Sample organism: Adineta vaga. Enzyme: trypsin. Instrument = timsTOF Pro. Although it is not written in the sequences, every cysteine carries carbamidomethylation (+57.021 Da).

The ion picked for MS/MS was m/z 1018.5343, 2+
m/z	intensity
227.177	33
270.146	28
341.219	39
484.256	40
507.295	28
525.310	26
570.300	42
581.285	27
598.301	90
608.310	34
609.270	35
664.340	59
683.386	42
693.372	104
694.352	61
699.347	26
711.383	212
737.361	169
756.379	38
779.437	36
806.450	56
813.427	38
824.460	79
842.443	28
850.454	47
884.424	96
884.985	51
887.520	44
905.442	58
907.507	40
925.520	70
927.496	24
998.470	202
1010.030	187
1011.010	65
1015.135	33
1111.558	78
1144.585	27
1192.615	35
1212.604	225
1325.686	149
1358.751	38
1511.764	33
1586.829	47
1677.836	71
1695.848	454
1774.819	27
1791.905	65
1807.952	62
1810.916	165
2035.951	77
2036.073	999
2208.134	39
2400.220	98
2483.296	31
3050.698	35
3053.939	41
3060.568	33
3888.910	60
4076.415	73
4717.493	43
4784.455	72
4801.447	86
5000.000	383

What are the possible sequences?
IINPSWLTINFESAFGAR - 99%

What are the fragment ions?
b2 = 227.177, b3 = 341.219, internal-PSWL = 484.256, b5-H2O = 507.295, b5 = 525.310, y11-NH3 2+ = 598.301, y6 = 608.310, a6 = 683.386, b6-H2O = 693.372, b6-NH3 = 694.352, b6 = 711.383, y7 = 737.361, y13 2+ = 756.379, b7-H2O = 806.450, b7 = 824.460, y8 = 884.424, y16 2+ = 905.442, b8-H2O = 907.507, b8 = 925.520, y9 = 998.470, parent-NH3 2+ = 1010.030, y10 = 1111.558, y11 = 1212.604, y12 = 1325.686, y13 = 1511.764, b14 = 1586.829, y15-H2O = 1677.836, y15 = 1695.848, y16-H2O = 1791.905, parent = 2036.073

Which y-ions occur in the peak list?
y6, y7, y8, y9, y10, y11, y12, y13, y15 and y16.

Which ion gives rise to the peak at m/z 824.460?
The identity of the m/z 824.460 peak is b7: the first 7 residues (IINPSWL), charge 1+.

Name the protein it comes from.
HECT-type E3 ubiquitin transferase (EDS130_LOCUS9267, A0A813YYV3, Adineta ricciae), residues 3663 to 3680; the same sequence is also encoded elsewhere (other genes: 1).